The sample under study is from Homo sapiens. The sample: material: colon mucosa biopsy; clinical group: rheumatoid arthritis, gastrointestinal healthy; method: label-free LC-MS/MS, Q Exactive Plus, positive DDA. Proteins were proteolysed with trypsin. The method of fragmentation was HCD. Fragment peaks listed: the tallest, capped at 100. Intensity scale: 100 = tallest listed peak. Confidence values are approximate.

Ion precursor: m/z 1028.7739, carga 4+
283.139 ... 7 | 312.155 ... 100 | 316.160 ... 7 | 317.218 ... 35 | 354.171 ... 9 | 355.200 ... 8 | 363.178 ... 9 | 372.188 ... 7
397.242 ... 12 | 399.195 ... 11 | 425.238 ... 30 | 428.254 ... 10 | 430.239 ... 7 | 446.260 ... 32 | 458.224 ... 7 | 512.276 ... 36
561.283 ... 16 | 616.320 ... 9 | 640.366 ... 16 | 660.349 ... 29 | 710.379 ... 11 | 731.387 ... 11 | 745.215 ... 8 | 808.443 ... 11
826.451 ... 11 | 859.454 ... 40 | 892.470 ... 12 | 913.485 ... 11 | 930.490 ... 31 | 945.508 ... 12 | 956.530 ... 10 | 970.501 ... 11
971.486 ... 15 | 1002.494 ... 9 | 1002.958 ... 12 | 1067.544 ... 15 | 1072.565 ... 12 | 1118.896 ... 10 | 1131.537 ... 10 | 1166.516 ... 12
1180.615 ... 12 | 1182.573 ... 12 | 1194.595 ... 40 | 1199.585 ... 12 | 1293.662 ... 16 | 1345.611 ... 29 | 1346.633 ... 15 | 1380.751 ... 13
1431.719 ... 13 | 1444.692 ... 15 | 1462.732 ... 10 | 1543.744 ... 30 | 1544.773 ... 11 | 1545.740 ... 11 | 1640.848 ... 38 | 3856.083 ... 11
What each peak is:
m/z 312.155: b3
m/z 317.218: y3
m/z 355.200: internal SGPL
m/z 363.178: internal PQH
m/z 397.242: a4
m/z 425.238: b4
m/z 428.254: y4-H2O
m/z 446.260: y4
m/z 458.224: internal SLQE
m/z 512.276: b5
m/z 561.283: y5
m/z 640.366: b6
m/z 660.349: y6
m/z 731.387: y7
m/z 808.443: b7-H2O
m/z 826.451: b7
m/z 859.454: y9
m/z 913.485: b8
m/z 930.490: y10
m/z 970.501: b9
m/z 1067.544: b10
m/z 1180.615: b11
m/z 1194.595: y12
m/z 1293.662: y13
m/z 1380.751: b13
m/z 1640.848: y16
Top hit: PVDLSKWSGPLSLQEVDEQPQHPLHVTYAGAAVDELGK picked at isotope +1
Certainty: 0.80
Measured neutral mass: 4111.066 Da (M+1 peak)